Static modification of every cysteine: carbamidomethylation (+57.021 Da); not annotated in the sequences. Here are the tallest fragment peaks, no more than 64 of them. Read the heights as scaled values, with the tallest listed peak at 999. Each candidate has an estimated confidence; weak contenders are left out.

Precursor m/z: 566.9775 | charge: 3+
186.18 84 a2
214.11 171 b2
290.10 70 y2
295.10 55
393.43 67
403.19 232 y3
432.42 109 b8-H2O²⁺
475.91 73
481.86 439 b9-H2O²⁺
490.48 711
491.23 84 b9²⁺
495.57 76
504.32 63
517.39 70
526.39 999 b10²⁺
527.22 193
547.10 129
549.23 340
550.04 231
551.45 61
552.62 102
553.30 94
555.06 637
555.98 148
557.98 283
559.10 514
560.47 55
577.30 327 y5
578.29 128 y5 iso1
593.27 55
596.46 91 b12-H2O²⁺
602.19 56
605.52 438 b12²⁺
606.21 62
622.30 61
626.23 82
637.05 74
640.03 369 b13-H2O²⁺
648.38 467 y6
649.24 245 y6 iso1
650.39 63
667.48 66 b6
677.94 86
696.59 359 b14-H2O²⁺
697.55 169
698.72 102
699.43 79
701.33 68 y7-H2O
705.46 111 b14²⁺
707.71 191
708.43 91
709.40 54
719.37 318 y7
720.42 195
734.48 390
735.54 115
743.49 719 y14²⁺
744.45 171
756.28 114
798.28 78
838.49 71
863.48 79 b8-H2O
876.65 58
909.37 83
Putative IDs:
* NVAPWVLTVAASSIDR (0.99)
Mods: none | Matched intensity: 48% | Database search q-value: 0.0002 | Protein: Subtilisin-like protease SBT1.7 (KP509_16G007400, A0A8T2SYH5) | Taxon: Ceratopteris richardii | Precursor neutral mass: 1697.911 Da | Stretches of unproven order: N1-V2, A3-V6, L7-V9, D15-R16

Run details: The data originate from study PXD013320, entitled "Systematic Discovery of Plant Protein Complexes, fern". Sample: Ceratopteris richardii. Sample conditions: run type: fraction series; material: frond extract; extract: native extract, size exclusion chromatography. The protein sample was treated with trypsin for digestion. Mass spectrometer: Orbitrap Fusion. Expect fragment mass errors of up to 0.5 m/z.